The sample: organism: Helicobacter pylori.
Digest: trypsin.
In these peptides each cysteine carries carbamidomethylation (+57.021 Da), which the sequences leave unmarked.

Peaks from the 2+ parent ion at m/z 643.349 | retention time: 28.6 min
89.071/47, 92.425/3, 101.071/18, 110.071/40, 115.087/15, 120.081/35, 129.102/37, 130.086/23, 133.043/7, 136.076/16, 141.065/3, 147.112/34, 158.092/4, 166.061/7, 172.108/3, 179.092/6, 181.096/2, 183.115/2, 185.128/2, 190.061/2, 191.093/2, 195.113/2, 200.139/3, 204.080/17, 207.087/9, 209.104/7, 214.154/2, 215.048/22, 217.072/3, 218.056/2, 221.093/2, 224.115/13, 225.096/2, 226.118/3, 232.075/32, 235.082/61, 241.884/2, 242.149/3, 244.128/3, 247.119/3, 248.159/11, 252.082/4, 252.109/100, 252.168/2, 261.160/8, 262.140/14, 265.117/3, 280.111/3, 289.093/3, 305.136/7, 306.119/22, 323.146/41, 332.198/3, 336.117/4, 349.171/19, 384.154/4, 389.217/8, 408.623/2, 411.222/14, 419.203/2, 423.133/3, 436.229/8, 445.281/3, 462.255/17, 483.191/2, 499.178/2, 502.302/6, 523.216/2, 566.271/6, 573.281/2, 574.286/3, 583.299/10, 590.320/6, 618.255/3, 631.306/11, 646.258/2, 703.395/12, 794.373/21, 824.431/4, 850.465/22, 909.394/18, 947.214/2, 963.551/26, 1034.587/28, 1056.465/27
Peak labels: 147.112 is y1+ | 262.140 is y2+ | 349.171 is y3+ | 462.255 is y4+ | 590.320 is y5+ | 703.395 is y6+ | 850.465 is y7+ | 963.551 is y8+ | 1034.587 is y9+ | 252.109 is b2+ | 323.146 is b3+ | 436.229 is b4+ | 583.299 is b5+ | 129.102 is y1-H2O+ | 130.086 is y1-NH3+ | 244.128 is y2-H2O+ | 573.281 is y5-NH3+ | 235.082 is b2-NH3+ | 305.136 is b3-H2O+ | 306.119 is b3-NH3+ | 419.203 is b4-NH3+ | 566.271 is b5-NH3+ | 224.115 is a2+ | 185.128 is internal AI | 209.104 is internal HA | 214.154 is internal LQ-CO | 242.149 is internal LQ | 261.160 is internal IF | 332.198 is internal AIF | 389.217 is internal FLQ | 445.281 is internal AIFL | 502.302 is internal IFLQ | 101.071 is imm(Q) | 110.071 is imm(H) | 120.081 is imm(F)
Ranking:
- NHAIFLQLSDK, very high, 99%
Monoisotopic mass: 1284.6826 Da; Bond coverage: 9 of 10; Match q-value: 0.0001; Neutral mass: 1284.683 Da; Order not fixed by the main ion series: N1-H2
Apparently also in the isolation window: ACFDYGYYTK (2+, m/z 644.27): 232.075 is b2+ | 248.159 is y2+ | 411.222 is y3+ | 574.286 is y4+ | 631.306 is y5+ | 794.373 is y6+ | 909.394 is y7+ | 1056.465 is y8+